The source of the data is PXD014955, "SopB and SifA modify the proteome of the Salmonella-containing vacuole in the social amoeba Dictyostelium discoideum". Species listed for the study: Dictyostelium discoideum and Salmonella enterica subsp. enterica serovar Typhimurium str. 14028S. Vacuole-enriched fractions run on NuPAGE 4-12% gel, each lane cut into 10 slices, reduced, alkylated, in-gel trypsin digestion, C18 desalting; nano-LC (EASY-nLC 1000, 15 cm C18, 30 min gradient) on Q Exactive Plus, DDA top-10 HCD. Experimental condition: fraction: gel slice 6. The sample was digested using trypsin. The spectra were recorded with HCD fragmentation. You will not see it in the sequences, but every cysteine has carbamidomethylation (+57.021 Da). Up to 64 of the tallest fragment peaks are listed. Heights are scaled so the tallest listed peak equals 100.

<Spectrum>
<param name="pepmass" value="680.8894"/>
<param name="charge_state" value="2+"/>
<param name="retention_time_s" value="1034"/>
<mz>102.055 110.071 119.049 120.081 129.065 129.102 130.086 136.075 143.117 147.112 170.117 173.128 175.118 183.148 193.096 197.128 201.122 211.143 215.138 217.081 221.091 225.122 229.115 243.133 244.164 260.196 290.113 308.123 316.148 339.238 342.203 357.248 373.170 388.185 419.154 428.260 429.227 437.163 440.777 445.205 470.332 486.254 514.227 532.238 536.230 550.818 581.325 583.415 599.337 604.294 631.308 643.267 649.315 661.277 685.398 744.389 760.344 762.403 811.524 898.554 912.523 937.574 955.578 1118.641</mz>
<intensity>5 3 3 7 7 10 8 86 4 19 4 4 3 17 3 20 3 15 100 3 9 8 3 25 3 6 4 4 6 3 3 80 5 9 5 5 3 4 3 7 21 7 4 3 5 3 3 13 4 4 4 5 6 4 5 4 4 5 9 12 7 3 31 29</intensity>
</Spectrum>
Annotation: {"y1": 147.11, "y2": 260.20, "y3": 357.25, "y4": 470.33, "y5": 583.42, "y7": 811.52, "y8": 898.55, "y9": 955.58, "y10": 1118.64, "b2": 243.13, "y1-H2O": 129.10, "y1-NH3": 130.09, "y3-H2O": 339.24, "y8-H2O++": 440.78, "y9-H2O": 937.57, "y10-H2O++": 550.82, "b2-H2O": 225.12, "b3-H2O": 388.19, "b4-H2O": 445.21, "b5-H2O": 532.24, "b6-H2O": 661.28, "b7-H2O": 760.34, "a1": 102.06, "a2": 215.14, "internal-LP-CO": 183.15, "internal-YG-CO": 193.10, "internal-EV-CO": 201.12, "internal-LP": 211.14, "internal-SE": 217.08, "internal-YG": 221.09, "internal-EV": 229.12, "internal-YGS-H2O": 290.11, "internal-YGS": 308.12, "internal-SEV": 316.15, "internal-EVL": 342.20, "internal-GSEV": 373.17, "internal-YGSE": 437.16, "immonium Y": 136.08}
Peptide matches:
1. EIYGSEVLLPIK | 99%
Theoretical neutral mass: 1359.7650 Da
Precursor error: -0.5 ppm
Bond coverage: 9 of 11
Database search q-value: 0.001
Order not shown by the fragments: E1-I2, E6-V7